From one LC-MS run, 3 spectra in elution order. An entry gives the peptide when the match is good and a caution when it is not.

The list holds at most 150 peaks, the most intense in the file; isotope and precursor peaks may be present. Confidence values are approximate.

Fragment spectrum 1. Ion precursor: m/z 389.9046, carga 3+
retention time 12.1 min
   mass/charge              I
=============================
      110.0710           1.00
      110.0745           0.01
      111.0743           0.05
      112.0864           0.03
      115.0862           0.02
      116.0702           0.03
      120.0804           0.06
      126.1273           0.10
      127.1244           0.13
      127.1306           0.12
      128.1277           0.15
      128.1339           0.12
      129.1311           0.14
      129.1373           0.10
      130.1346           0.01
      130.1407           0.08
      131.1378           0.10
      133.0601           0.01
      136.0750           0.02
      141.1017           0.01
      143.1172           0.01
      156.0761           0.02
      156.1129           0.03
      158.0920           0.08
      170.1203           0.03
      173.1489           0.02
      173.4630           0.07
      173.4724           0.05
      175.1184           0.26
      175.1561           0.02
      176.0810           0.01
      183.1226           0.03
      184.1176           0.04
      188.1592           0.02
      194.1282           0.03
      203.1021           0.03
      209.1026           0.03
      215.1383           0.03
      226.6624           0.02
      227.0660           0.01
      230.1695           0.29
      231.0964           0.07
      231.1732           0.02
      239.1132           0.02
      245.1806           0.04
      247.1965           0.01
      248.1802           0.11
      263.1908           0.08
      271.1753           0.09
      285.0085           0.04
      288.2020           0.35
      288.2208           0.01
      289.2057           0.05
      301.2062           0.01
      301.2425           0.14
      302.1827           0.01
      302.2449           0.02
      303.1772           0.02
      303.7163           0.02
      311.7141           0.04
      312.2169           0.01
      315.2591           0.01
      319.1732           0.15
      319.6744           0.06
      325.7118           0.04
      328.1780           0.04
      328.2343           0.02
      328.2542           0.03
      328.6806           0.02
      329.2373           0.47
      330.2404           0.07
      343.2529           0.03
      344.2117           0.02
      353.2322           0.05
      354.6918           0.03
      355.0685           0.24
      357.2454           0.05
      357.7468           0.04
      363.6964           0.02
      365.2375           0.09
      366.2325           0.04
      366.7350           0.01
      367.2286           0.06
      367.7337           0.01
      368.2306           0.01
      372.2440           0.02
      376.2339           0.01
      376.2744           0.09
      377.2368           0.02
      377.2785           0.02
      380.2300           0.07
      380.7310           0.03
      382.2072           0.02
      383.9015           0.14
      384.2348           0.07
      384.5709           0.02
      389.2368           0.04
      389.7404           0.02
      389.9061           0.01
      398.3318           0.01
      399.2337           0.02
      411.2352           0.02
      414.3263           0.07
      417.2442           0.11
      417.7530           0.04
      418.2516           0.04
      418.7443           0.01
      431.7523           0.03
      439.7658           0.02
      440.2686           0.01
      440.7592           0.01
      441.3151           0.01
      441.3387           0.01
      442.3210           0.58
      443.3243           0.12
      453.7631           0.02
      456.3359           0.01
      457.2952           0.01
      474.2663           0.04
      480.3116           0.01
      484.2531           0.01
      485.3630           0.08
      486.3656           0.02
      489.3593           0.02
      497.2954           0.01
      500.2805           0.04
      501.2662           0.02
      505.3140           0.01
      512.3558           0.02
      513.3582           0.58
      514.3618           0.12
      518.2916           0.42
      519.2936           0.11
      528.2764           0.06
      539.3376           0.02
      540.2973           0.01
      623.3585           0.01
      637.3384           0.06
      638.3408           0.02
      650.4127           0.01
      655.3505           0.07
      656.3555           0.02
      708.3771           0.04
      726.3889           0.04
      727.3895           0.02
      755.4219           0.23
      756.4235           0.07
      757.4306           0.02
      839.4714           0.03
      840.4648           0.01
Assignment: (tmt)-VLAHTQ(deam)IR (confidence 0.99)
Mods: a TMT 6/10/11-plex tag on the N-terminus and deamidation on Q6
Calculated mass: 1166.6974 Da
Protein: Large ribosomal subunit protein uL3 (CTHT_0004490, G0RXW1)
Peak annotations:
* 110.0710 = H immonium
* 111.0743 = H immonium iso1
* 112.0864 = R-NH3 immonium
* 126.1273 = tag reporter
* 127.1244 = tag reporter
* 127.1306 = tag reporter
* 128.1277 = tag reporter
* 128.1339 = tag reporter
* 129.1311 = tag reporter
* 129.1373 = tag reporter
* 130.1346 = tag reporter
* 130.1407 = tag reporter
* 131.1378 = tag reporter
* 158.0920 = y1-NH3
* 175.1184 = y1
* 203.1021 = internal TQ(deam)-CO
* 209.1026 = internal AH
* 230.1695 = whole tag
* 231.0964 = internal TQ(deam)
* 231.1732 = whole tag iso1
* 239.1132 = internal HT
* 271.1753 = y2-NH3
* 288.2020 = y2
* 289.2057 = y2 iso1
* 301.2425 = a1
* 302.2449 = a1 iso1
* 319.1732 = y5-H2O++
* 319.6744 = y5-H2O++ iso1
* 325.7118 = b4++
* 328.1780 = y5++
* 328.6806 = y5++ iso1
* 329.2373 = b1
* 330.2404 = b1 iso1
* 354.6918 = y6-H2O++
* 363.6964 = y6++
* 367.2286 = b5-H2O++
* 367.7337 = b5-H2O++ iso1
* 376.2339 = b5++
* 383.9015 = precursor-H2O+++
* 384.2348 = precursor-H2O+++ iso1
* 384.5709 = precursor-H2O+++ iso2
* 389.9061 = precursor+++
* 399.2337 = y3-H2O
* 411.2352 = y7-H2O++
* 414.3263 = a2
* 417.2442 = y3
* 418.2516 = y3 iso1
* 431.7523 = b6-H2O++
* 440.7592 = b6++
* 442.3210 = b2
* 443.3243 = b2 iso1
* 485.3630 = a3
* 486.3656 = a3 iso1
* 497.2954 = b7++
* 500.2805 = y4-H2O
* 501.2662 = y4-NH3
* 513.3582 = b3
* 514.3618 = b3 iso1
* 518.2916 = y4
* 519.2936 = y4 iso1
* 637.3384 = y5-H2O
* 638.3408 = y5-H2O iso1
* 650.4127 = b4
* 655.3505 = y5
* 656.3555 = y5 iso1
* 708.3771 = y6-H2O
* 726.3889 = y6
* 727.3895 = y6 iso1
* 839.4714 = y7

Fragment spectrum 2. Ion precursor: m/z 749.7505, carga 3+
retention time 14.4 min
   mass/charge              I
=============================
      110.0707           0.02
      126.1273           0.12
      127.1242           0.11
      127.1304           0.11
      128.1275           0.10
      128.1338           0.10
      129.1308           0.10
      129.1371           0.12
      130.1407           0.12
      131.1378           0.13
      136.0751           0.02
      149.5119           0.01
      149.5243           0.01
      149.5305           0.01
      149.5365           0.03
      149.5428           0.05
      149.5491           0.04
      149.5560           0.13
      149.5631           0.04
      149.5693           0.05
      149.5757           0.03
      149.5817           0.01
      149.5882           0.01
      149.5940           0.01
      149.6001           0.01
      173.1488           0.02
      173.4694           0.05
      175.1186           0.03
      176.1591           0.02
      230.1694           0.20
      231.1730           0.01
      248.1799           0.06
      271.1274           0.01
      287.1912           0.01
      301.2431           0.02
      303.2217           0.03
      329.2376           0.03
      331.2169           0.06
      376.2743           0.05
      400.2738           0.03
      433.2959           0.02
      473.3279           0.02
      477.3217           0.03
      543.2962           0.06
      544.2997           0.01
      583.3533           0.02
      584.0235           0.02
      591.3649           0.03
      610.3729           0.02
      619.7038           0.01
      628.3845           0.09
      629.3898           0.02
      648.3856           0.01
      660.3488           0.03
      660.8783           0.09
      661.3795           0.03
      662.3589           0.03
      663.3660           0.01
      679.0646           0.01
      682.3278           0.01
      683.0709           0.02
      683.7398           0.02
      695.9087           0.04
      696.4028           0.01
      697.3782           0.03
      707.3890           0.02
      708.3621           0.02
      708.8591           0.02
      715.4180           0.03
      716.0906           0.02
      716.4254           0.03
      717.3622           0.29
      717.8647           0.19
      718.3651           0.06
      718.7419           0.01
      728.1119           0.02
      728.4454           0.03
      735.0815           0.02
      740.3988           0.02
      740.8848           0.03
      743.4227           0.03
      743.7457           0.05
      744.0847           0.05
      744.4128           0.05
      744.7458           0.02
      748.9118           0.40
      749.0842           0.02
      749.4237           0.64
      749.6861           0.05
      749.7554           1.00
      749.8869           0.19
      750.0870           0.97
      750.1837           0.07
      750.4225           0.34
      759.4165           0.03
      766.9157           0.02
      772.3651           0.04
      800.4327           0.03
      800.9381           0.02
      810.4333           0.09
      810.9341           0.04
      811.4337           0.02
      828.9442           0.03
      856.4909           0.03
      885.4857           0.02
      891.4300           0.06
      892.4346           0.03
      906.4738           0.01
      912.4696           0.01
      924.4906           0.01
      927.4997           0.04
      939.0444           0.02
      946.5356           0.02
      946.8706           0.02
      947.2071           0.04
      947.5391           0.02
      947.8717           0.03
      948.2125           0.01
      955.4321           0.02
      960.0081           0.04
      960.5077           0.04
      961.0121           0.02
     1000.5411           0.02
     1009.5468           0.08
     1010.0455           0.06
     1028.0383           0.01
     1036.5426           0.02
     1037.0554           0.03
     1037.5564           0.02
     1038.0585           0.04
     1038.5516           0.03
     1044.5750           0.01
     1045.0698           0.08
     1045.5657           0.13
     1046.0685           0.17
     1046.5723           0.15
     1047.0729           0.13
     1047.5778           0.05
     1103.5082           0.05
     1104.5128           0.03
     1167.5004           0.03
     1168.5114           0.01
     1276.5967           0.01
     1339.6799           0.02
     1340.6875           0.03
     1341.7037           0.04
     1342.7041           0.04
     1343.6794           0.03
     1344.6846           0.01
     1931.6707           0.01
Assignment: (tmt)-VAIDSPDK(tmt)AE(cam)DNTK(tmt) (confidence 0.40); alternatively (tmt)-VAIDSPDK(tmt)AED(cam)NTK(tmt) (confidence 0.35)
Peak annotations under the best match:
* 126.1273 = tag reporter
* 127.1242 = tag reporter
* 127.1304 = tag reporter
* 128.1275 = tag reporter
* 128.1338 = tag reporter
* 129.1308 = tag reporter
* 129.1371 = tag reporter
* 130.1407 = tag reporter
* 131.1378 = tag reporter
* 230.1694 = whole tag
* 231.1730 = whole tag iso1
* 301.2431 = a1
* 329.2376 = b1
* 376.2743 = y1
* 400.2738 = b2
* 477.3217 = y2
* 591.3649 = y3
* 610.3729 = b4-H2O
* 628.3845 = b4
* 629.3898 = b4 iso1
* 660.8783 = y7++
* 661.3795 = y7++ iso1
* 715.4180 = b5
* 743.7457 = precursor-H2O+++
* 744.0847 = precursor-H2O+++ iso1
* 744.4128 = precursor-H2O+++ iso2
* 744.7458 = precursor-H2O+++ iso3
* 749.7554 = precursor+++
* 750.0870 = precursor+++ iso1
* 750.4225 = precursor+++ iso2
* 766.9157 = y9++
* 810.4333 = y10++
* 810.9341 = y10++ iso1
* 811.4337 = y10++ iso2
* 828.9442 = b11++
* 924.4906 = y12++
* 927.4997 = b7
* 960.0081 = y13++
* 960.5077 = y13++ iso1
* 961.0121 = y13++ iso2

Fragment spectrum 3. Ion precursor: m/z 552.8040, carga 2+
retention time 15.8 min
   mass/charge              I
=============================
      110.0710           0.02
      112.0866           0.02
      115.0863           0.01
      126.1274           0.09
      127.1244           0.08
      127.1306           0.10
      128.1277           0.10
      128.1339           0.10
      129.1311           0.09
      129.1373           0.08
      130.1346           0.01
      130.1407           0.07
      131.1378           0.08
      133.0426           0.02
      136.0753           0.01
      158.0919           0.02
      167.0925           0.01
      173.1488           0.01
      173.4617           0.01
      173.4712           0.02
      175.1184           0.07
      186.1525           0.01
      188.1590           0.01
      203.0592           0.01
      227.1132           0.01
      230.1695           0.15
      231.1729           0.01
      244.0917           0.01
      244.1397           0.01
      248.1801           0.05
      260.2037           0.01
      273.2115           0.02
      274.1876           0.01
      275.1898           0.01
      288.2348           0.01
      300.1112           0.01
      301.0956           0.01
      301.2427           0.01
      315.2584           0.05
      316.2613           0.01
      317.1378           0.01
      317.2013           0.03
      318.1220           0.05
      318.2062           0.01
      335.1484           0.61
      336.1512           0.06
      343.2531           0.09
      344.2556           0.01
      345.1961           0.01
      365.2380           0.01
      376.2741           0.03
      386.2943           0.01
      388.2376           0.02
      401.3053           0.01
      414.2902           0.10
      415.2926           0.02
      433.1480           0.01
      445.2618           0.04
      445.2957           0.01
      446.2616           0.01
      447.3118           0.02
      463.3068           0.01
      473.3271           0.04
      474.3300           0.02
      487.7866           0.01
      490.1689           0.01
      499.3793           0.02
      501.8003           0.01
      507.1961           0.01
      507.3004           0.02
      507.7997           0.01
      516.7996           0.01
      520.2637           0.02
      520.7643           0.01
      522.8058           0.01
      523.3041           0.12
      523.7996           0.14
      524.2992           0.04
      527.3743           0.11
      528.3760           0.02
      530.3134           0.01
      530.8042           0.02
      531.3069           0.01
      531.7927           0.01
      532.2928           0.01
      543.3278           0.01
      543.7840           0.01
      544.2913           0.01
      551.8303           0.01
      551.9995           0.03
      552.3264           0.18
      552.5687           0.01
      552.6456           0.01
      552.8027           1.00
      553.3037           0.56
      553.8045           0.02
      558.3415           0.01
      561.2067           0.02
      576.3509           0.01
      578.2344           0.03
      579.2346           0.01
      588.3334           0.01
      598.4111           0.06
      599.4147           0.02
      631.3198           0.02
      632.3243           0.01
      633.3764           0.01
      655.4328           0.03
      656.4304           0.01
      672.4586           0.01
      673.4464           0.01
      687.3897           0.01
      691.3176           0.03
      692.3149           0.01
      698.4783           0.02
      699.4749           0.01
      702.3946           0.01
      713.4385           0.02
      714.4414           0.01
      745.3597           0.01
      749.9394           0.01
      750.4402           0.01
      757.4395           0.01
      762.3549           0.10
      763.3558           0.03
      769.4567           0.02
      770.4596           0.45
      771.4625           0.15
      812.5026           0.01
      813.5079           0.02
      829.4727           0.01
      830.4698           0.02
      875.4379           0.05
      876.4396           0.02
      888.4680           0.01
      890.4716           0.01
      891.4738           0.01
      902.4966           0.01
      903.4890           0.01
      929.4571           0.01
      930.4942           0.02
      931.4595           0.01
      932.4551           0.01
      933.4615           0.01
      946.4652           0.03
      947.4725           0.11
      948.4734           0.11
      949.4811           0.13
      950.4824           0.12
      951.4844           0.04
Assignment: (tmt)-LAIAGN(deam)C(cam)R (confidence 0.99)
Mods: a TMT 6/10/11-plex tag on the N-terminus, deamidation on N6 and carbamidomethylation on C7
Calculated mass: 1103.5960 Da
Protein: NADH-ubiquinone oxidoreductase 78 kDa subunit, mitochondrial (CTHT_0005960, G0RYA1)
Peak annotations:
* 112.0866 = R-NH3 immonium
* 126.1274 = tag reporter
* 127.1244 = tag reporter
* 127.1306 = tag reporter
* 128.1277 = tag reporter
* 128.1339 = tag reporter
* 129.1311 = tag reporter
* 129.1373 = tag reporter
* 130.1346 = tag reporter
* 130.1407 = tag reporter
* 131.1378 = tag reporter
* 133.0426 = C(cam) immonium
* 158.0919 = y1-NH3
* 175.1184 = y1
* 230.1695 = whole tag
* 231.1729 = whole tag iso1
* 244.0917 = internal AGN(deam)
* 315.2584 = a1
* 316.2613 = a1 iso1
* 317.1378 = y2-H2O
* 318.1220 = y2-NH3
* 335.1484 = y2
* 336.1512 = y2 iso1
* 343.2531 = b1
* 344.2556 = b1 iso1
* 386.2943 = a2
* 414.2902 = b2
* 415.2926 = b2 iso1
* 433.1480 = y3-NH3
* 490.1689 = y4-NH3
* 499.3793 = a3
* 507.1961 = y4
* 527.3743 = b3
* 528.3760 = b3 iso1
* 552.8027 = precursor++
* 553.3037 = precursor++ iso1
* 553.8045 = precursor++ iso2
* 561.2067 = y5-NH3
* 578.2344 = y5
* 579.2346 = y5 iso1
* 598.4111 = b4
* 599.4147 = b4 iso1
* 655.4328 = b5
* 656.4304 = b5 iso1
* 691.3176 = y6
* 692.3149 = y6 iso1
* 762.3549 = y7
* 763.3558 = y7 iso1
* 770.4596 = b6
* 771.4625 = b6 iso1
* 902.4966 = a7
* 930.4942 = b7

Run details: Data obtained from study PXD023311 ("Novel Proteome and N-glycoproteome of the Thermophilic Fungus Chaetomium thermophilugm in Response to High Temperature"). Sample from Thermochaetoides thermophila. Recorded for this sample: strain: CGMCC 3.17990; material: mycelium; medium: CCM medium; time: 3 days growth; temperature: 30, 50 and 55 °C mixed in one TMT set; fraction: 8. Digestion was done with trypsin. Recorded with HCD fragmentation (instrument: Q Exactive Plus).